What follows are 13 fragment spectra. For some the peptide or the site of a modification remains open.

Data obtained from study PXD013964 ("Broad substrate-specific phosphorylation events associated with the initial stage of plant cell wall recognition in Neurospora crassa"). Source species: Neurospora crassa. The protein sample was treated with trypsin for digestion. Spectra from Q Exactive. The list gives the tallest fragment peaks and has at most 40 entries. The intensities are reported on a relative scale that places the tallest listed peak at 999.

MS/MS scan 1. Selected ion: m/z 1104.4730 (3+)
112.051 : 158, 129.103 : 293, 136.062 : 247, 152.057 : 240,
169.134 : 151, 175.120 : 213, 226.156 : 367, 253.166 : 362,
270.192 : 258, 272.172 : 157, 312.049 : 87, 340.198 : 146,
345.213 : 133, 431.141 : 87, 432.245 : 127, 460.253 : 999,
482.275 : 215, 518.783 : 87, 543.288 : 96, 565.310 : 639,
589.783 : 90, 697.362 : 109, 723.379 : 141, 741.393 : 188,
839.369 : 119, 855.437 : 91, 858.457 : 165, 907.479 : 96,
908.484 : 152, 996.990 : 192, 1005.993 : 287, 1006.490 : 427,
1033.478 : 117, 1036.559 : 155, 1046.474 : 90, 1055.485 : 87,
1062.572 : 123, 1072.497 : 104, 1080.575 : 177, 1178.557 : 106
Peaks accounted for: 175.12 y1, 460.25 y4, 839.37 y7, 1178.56 y10, 589.78 y10²⁺, 270.19 b2, 482.28 b4, 543.29 y5-H3PO4, 741.39 y7-H3PO4, 855.44 y8-H3PO4, 1080.58 y10-H3PO4, 253.17 b2-NH3, 565.31 b5-H3PO4, 226.16 int PK, 340.20 int PKN, 431.14 int EADD
Putative peptide: IRPDT(ph)PEADVEADDEADDVPKNPTT(ph)PSTR
How sure: fairly confident, 85%

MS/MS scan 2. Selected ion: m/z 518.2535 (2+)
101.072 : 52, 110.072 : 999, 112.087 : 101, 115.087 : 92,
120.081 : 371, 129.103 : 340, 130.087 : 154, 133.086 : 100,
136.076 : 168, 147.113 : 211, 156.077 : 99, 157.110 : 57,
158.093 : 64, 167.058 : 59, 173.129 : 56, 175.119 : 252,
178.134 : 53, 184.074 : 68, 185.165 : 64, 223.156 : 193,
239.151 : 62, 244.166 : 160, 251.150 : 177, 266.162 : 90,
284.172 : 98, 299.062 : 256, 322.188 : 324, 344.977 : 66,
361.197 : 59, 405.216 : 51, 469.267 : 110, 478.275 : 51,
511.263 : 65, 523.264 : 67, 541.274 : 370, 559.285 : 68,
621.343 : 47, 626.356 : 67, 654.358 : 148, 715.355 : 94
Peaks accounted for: 147.11 y1, 284.17 y2, 129.10 y1-H2O, 130.09 y1-NH3, 266.16 y2-H2O, 541.27 b5-H3PO4, 654.36 b6-H3PO4, 469.27 p-H3PO4²⁺, 110.07 Imm-H, 112.09 Imm-R-NH3
Putative peptide: RISS(ph)DIHK
How sure: tentative, 55%
Alternative assignments: RIS(ph)SDIHK (doubtful, 35%)
The fragments leave the site open.

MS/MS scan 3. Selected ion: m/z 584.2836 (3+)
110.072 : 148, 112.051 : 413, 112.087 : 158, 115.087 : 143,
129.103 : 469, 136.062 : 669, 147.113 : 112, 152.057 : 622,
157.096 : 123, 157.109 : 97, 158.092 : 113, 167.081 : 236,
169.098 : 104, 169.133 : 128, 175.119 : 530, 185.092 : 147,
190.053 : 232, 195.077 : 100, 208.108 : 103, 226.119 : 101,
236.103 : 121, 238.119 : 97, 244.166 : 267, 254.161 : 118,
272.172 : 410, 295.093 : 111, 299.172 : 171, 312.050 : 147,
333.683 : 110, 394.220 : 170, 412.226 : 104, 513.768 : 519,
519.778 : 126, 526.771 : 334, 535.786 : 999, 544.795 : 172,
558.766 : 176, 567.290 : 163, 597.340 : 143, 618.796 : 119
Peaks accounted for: 147.11 y1, 244.17 y2, 597.34 y6, 299.17 y6²⁺, 129.10 y1-H2O, 412.23 y4-NH3, 333.68 y7-H2O²⁺
Putative peptide: KSALGTSAS(ph)PSSPAGQPK
How sure: doubtful, 30%
Alternative assignments: KSALGTSASPSS(ph)PAGQPK (doubtful, 15%); KSALGTS(ph)ASPSSPAGQPK (doubtful, 5%)
The fragments leave the site open.

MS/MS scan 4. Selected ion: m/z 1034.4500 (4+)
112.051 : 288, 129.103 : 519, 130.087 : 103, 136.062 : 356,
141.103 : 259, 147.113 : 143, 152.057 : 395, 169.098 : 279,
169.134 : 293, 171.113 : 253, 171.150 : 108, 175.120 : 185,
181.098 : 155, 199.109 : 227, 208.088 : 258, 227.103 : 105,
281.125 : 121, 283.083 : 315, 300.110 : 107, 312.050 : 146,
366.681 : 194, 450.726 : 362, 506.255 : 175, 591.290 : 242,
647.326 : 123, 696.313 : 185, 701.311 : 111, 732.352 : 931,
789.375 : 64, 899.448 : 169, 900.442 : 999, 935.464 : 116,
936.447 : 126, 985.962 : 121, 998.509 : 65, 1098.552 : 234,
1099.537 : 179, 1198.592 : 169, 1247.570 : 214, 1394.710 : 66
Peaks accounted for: 147.11 y1, 506.26 y5, 732.35 y7, 366.68 y7²⁺, 900.44 y9, 450.73 y9²⁺, 1098.55 y11, 899.45 b8, 998.51 b9, 1198.59 b11, 1394.71 b13, 129.10 y1-H2O, 130.09 y1-NH3, 591.29 b11-NH3²⁺, 171.15 a2, 141.10 int AP-CO, 169.10 int AP, 171.11 int PT-CO, 181.10 int PT-H2O, 199.11 int PT, 227.10 int PE
Putative peptide: VVKDAQEEVEAPVPEDS(ph)HNADETAGSAT(ph)PTPAPESNGTK
How sure: doubtful, 25%
Alternative assignments: VVKDAQEEVEAPVPEDSHNADETAGS(ph)AT(ph)PTPAPESNGTK (doubtful, 15%); VVKDAQEEVEAPVPEDSHNADET(ph)AGSAT(ph)PTPAPESNGTK (doubtful, 15%)
The fragments leave the site open.

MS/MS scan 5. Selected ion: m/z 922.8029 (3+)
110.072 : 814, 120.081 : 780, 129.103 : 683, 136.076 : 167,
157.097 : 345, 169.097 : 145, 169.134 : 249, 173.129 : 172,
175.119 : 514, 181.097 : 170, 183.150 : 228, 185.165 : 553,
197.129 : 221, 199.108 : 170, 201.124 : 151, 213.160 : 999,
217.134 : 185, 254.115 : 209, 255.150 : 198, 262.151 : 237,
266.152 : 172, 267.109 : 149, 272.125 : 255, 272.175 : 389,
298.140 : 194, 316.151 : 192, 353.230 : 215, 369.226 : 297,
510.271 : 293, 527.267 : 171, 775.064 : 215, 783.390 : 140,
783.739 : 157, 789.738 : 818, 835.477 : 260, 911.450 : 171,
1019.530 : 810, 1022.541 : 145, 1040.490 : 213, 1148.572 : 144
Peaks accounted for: 175.12 y1, 272.18 y2, 369.23 y3, 1019.53 y10, 510.27 y10²⁺, 1148.57 y11, 255.15 y2-NH3, 353.23 b3-H3PO4, 527.27 b9-H2O²⁺, 266.15 int PPA, 110.07 Imm-H
Putative peptide: IRT(ph)PEPTPVPTLVHEPPAAGQEPPR
How sure: tentative, 60%
Alternative assignments: IRTPEPT(ph)PVPTLVHEPPAAGQEPPR (doubtful, 25%); IRTPEPTPVPT(ph)LVHEPPAAGQEPPR (doubtful, 5%)
The fragments leave the site open.

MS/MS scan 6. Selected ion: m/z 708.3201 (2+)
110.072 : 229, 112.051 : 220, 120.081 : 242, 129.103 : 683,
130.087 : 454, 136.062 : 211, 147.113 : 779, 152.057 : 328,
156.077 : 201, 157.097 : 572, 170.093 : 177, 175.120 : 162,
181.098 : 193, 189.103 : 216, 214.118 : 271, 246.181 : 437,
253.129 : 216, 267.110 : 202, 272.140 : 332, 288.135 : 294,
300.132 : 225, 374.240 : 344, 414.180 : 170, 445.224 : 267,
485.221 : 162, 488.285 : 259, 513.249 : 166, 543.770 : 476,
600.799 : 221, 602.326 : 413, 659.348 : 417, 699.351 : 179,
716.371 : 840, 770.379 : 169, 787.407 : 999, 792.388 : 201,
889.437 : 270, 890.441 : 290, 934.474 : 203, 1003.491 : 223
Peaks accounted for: 147.11 y1, 246.18 y2, 374.24 y4, 488.29 y5, 602.33 y6, 716.37 y7, 787.41 y8, 934.47 y9, 157.10 b2, 214.12 b3, 130.09 y1-NH3, 770.38 y8-NH3, 1003.49 y10-H3PO4, 129.10 a2, 300.13 int ANN, 120.08 Imm-F
Putative peptide: VGGTS(ph)FANNNGAVK
How sure: fairly confident, 90%
Alternative assignments: VGGT(ph)SFANNNGAVK (doubtful, 10%)
The fragments leave the site open.

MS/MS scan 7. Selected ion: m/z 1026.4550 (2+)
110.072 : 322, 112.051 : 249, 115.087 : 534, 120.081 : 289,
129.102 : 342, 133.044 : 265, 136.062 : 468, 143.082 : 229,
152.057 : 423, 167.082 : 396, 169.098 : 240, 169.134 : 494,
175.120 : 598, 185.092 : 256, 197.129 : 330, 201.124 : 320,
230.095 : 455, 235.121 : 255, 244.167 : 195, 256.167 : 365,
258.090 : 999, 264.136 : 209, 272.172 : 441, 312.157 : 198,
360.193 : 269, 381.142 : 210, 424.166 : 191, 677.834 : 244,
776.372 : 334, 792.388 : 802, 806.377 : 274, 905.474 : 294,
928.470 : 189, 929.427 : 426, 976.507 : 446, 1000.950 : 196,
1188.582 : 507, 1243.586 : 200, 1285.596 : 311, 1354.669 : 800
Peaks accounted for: 175.12 y1, 272.17 y2, 792.39 y8, 905.47 y9, 976.51 y10, 1188.58 y12, 143.08 b2, 256.17 b3, 1354.67 y14-H3PO4, 677.83 y14-H3PO4²⁺, 806.38 y16-H3PO4²⁺, 115.09 a2, 133.04 Imm-C(cam)
Putative peptide: AALSPC(cam)PS(ph)PDALGSSTSTPR
How sure: confident, 99%

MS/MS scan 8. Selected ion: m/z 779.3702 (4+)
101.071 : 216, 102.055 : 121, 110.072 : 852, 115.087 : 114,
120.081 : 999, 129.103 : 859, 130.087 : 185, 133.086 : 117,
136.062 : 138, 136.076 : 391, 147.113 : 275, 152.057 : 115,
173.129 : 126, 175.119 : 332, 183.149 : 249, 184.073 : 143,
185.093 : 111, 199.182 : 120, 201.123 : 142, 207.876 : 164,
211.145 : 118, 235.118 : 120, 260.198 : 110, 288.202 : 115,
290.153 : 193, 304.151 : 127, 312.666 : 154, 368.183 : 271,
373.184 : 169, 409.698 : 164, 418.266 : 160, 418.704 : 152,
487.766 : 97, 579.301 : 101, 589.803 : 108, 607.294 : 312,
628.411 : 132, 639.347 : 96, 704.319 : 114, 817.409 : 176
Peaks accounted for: 147.11 y1, 260.20 y2, 418.27 y4, 628.41 y6, 373.18 b3, 607.29 b5, 304.15 b5²⁺, 368.18 b6²⁺, 418.70 b7²⁺, 129.10 y1-H2O, 130.09 y1-NH3, 201.12 y4-NH3²⁺, 409.70 b7-H2O²⁺, 579.30 a5, 183.15 int PI-CO, 211.15 int PI, 235.12 int PH, 101.07 Imm-Q, 102.06 Imm-E, 110.07 Imm-H, 120.08 Imm-F, 136.08 Imm-Y
Putative peptide: SREPHQTYGSLSTFHGTGAFGTS(ph)PISALK
How sure: tentative, 50%
Alternative assignments: SREPHQTYGSLSTFHGTGAFGT(ph)SPISALK (doubtful, 10%); SREPHQTYGS(ph)LSTFHGTGAFGTSPISALK (doubtful, 5%); SREPHQTYGSLS(ph)TFHGTGAFGTSPISALK (doubtful, 5%)
The fragments leave the site open.

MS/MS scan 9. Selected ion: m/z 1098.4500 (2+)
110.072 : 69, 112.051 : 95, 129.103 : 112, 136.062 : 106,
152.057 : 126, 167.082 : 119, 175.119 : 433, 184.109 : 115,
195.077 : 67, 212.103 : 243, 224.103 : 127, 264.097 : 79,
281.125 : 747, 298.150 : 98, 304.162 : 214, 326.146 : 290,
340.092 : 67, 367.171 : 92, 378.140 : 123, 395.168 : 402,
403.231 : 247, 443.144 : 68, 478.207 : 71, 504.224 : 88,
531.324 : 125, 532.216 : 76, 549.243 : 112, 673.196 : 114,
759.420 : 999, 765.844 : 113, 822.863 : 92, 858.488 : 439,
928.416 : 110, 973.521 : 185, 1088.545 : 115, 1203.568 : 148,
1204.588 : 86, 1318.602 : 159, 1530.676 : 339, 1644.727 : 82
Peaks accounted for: 175.12 y1, 304.16 y2, 403.23 y3, 531.32 y4, 759.42 y6, 858.49 y7, 973.52 y8, 1088.55 y9, 1203.57 y10, 1318.60 y11, 1530.68 y13, 765.84 y13²⁺, 1644.73 y14, 822.86 y14²⁺, 928.42 y16²⁺, 340.09 b3, 184.11 int PN-CO, 212.10 int PN, 326.15 int PNN, 443.14 int PDDD, 673.20 int PDDDDD
Putative peptide: AT(ph)SPNNPDDDDDVPMKVER via the M+1 peak
How sure: fairly confident, 90%

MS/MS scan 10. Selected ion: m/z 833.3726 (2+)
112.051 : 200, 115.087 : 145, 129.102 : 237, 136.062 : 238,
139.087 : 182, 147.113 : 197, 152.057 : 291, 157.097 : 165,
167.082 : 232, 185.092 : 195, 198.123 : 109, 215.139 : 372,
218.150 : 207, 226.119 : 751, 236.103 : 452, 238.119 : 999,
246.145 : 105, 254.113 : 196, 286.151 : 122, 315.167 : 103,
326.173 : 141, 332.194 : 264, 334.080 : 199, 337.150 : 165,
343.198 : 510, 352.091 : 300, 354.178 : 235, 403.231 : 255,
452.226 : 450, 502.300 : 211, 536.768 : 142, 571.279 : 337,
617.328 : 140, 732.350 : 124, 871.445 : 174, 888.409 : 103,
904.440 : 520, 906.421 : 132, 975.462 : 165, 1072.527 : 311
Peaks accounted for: 147.11 y1, 218.15 y2, 332.19 y3, 403.23 y4, 502.30 y5, 617.33 y6, 732.35 y7, 904.44 y9, 1072.53 y11, 536.77 y11²⁺, 129.10 y1-H2O, 315.17 y3-NH3, 571.28 y12-H3PO4²⁺, 215.14 a2, 334.08 int PSS(ph)-H2O, 352.09 int PSS(ph)
Putative peptide: ELPSS(ph)PAATDDVANAK
How sure: fairly confident, 90%
Alternative assignments: ELPS(ph)SPAATDDVANAK (doubtful, 10%)
The fragments leave the site open.

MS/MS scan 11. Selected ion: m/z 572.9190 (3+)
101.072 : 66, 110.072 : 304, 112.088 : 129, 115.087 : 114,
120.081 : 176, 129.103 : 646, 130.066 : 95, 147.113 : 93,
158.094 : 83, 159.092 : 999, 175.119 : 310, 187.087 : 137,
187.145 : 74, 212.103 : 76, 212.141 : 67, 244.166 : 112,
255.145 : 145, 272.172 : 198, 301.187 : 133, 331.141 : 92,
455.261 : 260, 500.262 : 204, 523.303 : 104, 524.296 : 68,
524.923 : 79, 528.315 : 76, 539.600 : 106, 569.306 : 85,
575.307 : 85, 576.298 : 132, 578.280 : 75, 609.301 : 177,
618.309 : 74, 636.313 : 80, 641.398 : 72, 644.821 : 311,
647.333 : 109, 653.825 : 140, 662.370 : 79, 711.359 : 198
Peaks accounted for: 175.12 y1, 272.17 y2, 500.26 y4, 711.36 y6, 331.14 b3, 158.09 y1-NH3, 255.15 y2-NH3, 609.30 y11-H3PO4²⁺, 644.82 y12-H3PO4²⁺, 212.10 int PN, 110.07 Imm-H, 112.09 Imm-R-NH3, 159.09 Imm-W
Putative peptide: SGWASGHRS(ph)PNPMPR
How sure: tentative, 50%
Alternative assignments: SGWAS(ph)GHRSPNPMPR (doubtful, 35%)
The fragments leave the site open.

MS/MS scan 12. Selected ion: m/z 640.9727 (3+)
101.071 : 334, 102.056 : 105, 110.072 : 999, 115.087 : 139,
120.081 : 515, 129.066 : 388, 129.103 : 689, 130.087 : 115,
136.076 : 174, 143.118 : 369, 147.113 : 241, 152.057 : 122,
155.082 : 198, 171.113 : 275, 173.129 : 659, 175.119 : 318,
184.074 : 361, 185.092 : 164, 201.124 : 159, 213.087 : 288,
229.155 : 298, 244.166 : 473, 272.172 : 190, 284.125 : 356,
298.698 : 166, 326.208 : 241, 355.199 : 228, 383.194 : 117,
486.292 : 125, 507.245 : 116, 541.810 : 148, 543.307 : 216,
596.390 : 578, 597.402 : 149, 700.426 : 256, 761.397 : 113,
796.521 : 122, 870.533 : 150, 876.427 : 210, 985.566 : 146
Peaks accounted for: 175.12 y1, 272.17 y2, 596.39 y5, 298.70 y5²⁺, 129.07 b2, 101.07 a2, 110.07 Imm-H, 120.08 Imm-F
Putative peptide: GAAS(ph)SNTGDHFSIPVKPR
How sure: doubtful, 20%
Alternative assignments: GAASS(ph)NTGDHFSIPVKPR (doubtful, 20%); GAASSNTGDHFS(ph)IPVKPR (doubtful, 10%); GAASSNT(ph)GDHFSIPVKPR (doubtful, 5%)
The fragments leave the site open.

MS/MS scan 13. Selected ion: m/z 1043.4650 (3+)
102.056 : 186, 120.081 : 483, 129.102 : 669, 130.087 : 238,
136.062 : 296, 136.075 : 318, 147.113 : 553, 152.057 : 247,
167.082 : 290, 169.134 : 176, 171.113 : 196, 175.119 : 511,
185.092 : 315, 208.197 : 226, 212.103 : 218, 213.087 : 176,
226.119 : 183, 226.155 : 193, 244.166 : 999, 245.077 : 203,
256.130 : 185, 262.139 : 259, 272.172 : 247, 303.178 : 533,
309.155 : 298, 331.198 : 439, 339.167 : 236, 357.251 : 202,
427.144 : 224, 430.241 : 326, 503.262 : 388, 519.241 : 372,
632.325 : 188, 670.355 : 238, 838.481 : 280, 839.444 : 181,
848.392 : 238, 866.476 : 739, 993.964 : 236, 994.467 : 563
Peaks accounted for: 147.11 y1, 262.14 y2, 519.24 y5, 632.33 y6, 848.39 y8, 670.36 b6, 866.48 b8, 129.10 y1-H2O, 130.09 y1-NH3, 838.48 a8, 256.13 int PSA, 102.06 Imm-E
Putative peptide: SSERPLPVPSATESSMMS(ph)PTQSELGAEDK
How sure: tentative, 50%
Alternative assignments: SSERPLPVPSATESS(ph)MMSPTQSELGAEDK (doubtful, 10%); SSERPLPVPSATESSMMSPT(ph)QSELGAEDK (doubtful, 10%); SSERPLPVPS(ph)ATESSMMSPTQSELGAEDK (doubtful, 10%)
The fragments leave the site open.